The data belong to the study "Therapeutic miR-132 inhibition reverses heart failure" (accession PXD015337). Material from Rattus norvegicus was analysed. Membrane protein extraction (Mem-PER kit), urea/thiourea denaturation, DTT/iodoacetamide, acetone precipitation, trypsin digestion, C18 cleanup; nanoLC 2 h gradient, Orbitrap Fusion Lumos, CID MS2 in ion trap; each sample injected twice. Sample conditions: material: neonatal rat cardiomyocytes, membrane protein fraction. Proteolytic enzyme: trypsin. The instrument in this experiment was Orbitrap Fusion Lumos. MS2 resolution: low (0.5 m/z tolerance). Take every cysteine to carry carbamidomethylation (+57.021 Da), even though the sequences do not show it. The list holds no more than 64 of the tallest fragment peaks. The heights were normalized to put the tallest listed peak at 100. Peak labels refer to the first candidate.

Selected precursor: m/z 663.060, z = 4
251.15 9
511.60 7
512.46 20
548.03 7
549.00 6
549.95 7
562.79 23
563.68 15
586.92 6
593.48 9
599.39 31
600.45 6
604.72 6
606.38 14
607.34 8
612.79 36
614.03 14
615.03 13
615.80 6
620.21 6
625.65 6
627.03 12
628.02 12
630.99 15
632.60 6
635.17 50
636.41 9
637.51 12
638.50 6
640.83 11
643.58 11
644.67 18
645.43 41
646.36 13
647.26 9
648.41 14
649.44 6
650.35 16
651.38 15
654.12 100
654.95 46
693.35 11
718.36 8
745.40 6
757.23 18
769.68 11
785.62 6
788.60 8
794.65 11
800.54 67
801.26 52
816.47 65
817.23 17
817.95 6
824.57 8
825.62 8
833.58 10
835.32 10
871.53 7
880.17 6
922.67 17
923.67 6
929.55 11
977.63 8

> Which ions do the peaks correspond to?
606.38	y5
693.35	y6 +S
769.68	y13²⁺
833.58	y14²⁺ +Q
800.54	y20³⁺
251.15	b2 +LH
757.23	b6
871.53	b7 +N
922.67	b15²⁺
835.32	b21³⁺
824.57	y14-H2O²⁺

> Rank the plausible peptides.
LHMDMENLQEEKDTEISSTRDK, probability 95%

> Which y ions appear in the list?
y5, y6, y13, y14 and y20.

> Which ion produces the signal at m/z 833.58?
The peak at m/z 833.58 comes from y14²⁺, that is, the last 14 residues (QEEKDTEISSTRDK), charge 2+.